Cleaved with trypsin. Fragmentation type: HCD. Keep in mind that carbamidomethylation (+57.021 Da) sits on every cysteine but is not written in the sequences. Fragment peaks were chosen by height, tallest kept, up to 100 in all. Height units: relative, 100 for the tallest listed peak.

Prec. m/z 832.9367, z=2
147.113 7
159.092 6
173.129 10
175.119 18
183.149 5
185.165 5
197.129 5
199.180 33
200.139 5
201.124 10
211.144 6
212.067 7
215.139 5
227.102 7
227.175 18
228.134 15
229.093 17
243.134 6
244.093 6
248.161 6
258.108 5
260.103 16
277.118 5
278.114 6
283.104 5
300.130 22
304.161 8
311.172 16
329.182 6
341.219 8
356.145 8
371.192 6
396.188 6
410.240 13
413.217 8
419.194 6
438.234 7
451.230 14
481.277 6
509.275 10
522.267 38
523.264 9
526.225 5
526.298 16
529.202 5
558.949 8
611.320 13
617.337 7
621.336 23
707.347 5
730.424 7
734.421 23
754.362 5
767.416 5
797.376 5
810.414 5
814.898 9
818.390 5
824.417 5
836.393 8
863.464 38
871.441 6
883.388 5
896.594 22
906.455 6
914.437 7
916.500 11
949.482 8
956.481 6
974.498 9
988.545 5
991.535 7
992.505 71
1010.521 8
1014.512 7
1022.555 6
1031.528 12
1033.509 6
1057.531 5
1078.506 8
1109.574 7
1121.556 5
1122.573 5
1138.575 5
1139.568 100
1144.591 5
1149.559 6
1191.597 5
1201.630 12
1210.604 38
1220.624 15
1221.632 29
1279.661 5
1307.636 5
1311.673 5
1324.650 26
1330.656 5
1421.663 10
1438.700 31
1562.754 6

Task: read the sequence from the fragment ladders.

For the precursor at m/z 832.9367 in charge state 2+, the neutral mass is 1663.859 Da.

y-ion ladder, read starting at the C-terminus, from H2O plus a proton (19.018):
y1 175.119: +156.101 = R
y2 304.161: +129.042 = tentatively E
y3 451.230: +147.069 = F
y4 522.267: +71.037 = A
y5 621.336: +99.069 = V
y6 734.421: +113.085 = L/I
y7 863.464: +129.043 = E
y8 992.505: +129.041 = E
y9 1139.568: +147.063 = F
y10 1210.604: +71.036 = A
y11 1324.650: +114.046 = N
y12 1438.700: +114.050 = N
Interval from the last y ion to the full peptide (MH+): 226.17 = tentatively L/I + L/I

b series | from N-terminus | start H+ (1.007):
b2 227.175: +226.168 = tentatively L/I + L/I
b3 341.219: +114.044 = N
b5 526.298: +185.079 = possibly A + N, or G + Q (order not shown)

Result: <226.168>NNAFEELVAF<129.042>R, incomplete where a mass is shown. L is written for L/I.

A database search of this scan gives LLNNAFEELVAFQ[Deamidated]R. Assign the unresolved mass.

Gap 226.168 -> LL (226.168)
Gap 129.042 -> Q[Deamidated] (129.043)
Calculated mass 1663.857 Da; observed 1663.859 Da.

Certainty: secure
Labelled peaks: {"175.119": "y1", "199.180": "a2", "200.139": "internal LN-CO", "215.139": "internal EL-CO", "227.175": "b2", "228.134": "internal LN", "229.093": "internal NN", "243.134": "internal EL", "277.118": "internal FE", "300.130": "internal NNA", "304.161": "y2", "341.219": "b3", "413.217": "internal LNNA", "438.234": "b4-NH3", "451.230": "y3", "509.275": "b5-NH3", "522.267": "y4", "526.298": "b5", "621.336": "y5", "734.421": "y6", "824.417": "precursor-NH3++", "863.464": "y7", "974.498": "y8-H2O", "992.505": "y8", "1121.556": "y9-H2O", "1139.568": "y9", "1210.604": "y10", "1307.636": "y11-NH3", "1324.650": "y11", "1421.663": "y12-NH3", "1438.700": "y12"}